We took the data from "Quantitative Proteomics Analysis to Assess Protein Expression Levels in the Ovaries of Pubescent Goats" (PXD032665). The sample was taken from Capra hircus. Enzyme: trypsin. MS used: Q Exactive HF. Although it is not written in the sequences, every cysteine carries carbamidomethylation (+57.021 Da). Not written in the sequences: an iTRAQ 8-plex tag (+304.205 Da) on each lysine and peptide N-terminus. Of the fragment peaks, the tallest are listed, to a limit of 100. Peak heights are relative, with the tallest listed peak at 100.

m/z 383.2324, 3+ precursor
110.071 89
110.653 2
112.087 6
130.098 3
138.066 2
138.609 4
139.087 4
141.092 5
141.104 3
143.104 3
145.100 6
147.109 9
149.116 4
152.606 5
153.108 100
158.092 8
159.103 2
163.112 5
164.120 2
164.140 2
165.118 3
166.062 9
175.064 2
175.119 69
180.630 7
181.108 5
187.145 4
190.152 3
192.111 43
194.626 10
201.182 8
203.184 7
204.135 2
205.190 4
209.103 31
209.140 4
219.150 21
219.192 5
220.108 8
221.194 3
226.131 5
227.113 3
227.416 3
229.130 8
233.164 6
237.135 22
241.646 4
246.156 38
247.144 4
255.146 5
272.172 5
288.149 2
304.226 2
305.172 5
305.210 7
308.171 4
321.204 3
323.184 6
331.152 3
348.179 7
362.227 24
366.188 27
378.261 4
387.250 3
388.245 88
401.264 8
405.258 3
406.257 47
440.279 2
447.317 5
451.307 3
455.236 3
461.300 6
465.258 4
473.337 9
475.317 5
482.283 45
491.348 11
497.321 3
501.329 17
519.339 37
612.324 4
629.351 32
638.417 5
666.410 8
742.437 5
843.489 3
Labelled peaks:
175.119 → y(1) +R
246.156 → y(2) +A
192.111 → y(3) 2+ +H
482.283 → y(4) +V
241.646 → y(4) 2+
629.351 → y(5) +F
742.437 → y(6) +L
406.257 → b(1) +T
519.339 → b(2) +L
666.410 → b(3) +F
158.092 → y(1)-NH3
229.130 → y(2)-NH3
366.188 → y(3)-NH3
465.258 → y(4)-NH3
612.324 → y(5)-NH3
501.329 → b(2)-H2O
378.261 → a(1)
491.348 → a(2)
638.417 → a(3)
181.108 → internal-HA-CO
209.103 → internal-HA
209.140 → internal-VH-CO
219.150 → internal-FV-CO
237.135 → internal-VH
247.144 → internal-FV
308.171 → internal-VHA
110.071 → imm(H)
112.087 → imm(R-NH3)
305.210 → intact tag
Best candidate: TLFVHAR
Posterior probability: 0.99
Formula: C46[13C]7H86N15[15N]O12
Calculated monoisotopic mass: 1146.6816 Da
Error: -5.4 ppm
Explained intensity: 57%
Bonds covered: 6 of 6
Order not fixed by the main ion series: none